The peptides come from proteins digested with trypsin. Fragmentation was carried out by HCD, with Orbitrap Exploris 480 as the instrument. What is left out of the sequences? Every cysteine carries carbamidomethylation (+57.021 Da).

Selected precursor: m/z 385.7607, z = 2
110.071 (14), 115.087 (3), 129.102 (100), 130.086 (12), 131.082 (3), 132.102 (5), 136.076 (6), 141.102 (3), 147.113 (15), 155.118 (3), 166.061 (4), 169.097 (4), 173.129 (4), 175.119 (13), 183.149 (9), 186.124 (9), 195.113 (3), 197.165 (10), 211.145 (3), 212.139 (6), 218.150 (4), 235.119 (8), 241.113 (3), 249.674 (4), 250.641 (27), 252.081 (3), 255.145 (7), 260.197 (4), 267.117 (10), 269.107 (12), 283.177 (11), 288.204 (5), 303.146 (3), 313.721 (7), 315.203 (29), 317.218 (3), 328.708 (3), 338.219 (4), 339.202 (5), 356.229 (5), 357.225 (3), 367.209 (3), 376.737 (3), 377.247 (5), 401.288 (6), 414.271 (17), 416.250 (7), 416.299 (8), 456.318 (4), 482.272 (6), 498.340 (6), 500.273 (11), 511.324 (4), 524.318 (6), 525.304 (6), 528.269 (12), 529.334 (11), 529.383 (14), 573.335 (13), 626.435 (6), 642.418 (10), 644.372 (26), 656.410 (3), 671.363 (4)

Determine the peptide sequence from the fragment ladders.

Precursor: m/z 385.7607; charge: 2+; neutral mass: 769.507 Da.

The y series is read from the C-terminus and starts from water plus a proton (19.018):
y1 147.113: +128.095 = K
y2 218.150: +71.037 = A
y3 315.203: +97.053 = P
y4 416.250: +101.047 = T
y5 529.334: +113.084 = L/I
y6 642.418: +113.084 = L/I
From the final y ion to the whole peptide (MH+): 128.10 = K

Result: KILTPAK, 769.506 Da (calculated). The ladders do not distinguish L from I.

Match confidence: 99%
Peak annotations: 129.102: y1-H2O; 130.086: y1-NH3; 147.113: y1; 218.150: y2; 315.203: y3; 377.247: p-NH3^2; 416.250: y4; 456.318: b4; 511.324: y5-H2O; 529.334: y5; 642.418: y6